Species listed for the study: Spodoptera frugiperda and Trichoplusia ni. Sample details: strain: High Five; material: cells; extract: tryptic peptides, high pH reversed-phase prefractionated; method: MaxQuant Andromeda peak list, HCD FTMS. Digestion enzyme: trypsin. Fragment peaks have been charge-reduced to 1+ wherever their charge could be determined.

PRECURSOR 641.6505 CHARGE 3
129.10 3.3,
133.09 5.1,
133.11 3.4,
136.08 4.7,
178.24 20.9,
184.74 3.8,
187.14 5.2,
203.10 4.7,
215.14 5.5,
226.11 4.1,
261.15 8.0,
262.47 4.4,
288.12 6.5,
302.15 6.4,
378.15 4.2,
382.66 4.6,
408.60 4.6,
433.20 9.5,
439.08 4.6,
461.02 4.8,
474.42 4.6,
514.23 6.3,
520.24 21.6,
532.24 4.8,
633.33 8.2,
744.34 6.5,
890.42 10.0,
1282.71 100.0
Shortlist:
- TEGMIISSTIEQLSGDNK | 90%
Monoisotopic mass: 1921.9303 Da | Explained intensity: 34% | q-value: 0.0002 | Order taken from the database: T1-G3, M4-I5, I6-I10, E11-Q12, G15-D16, N17-K18
Interpreted peaks:
129.10 3.3 y(1)-H2O,
133.09 5.1 n/a,
133.11 3.4 n/a,
136.08 4.7 n/a,
178.24 20.9 n/a,
184.74 3.8 n/a,
187.14 5.2 n/a,
203.10 4.7 a(2),
215.14 5.5 n/a,
226.11 4.1 n/a,
261.15 8.0 y(2),
262.47 4.4 n/a,
288.12 6.5 b(3),
302.15 6.4 internal GMI,
378.15 4.2 n/a,
382.66 4.6 n/a,
408.60 4.6 n/a,
433.20 9.5 y(4),
439.08 4.6 n/a,
461.02 4.8 n/a,
474.42 4.6 n/a,
514.23 6.3 b(5)-H2O,
520.24 21.6 y(5),
532.24 4.8 b(5),
633.33 8.2 y(6),
744.34 6.5 y(7)-NH3,
890.42 10.0 y(8),
1282.71 100.0 n/a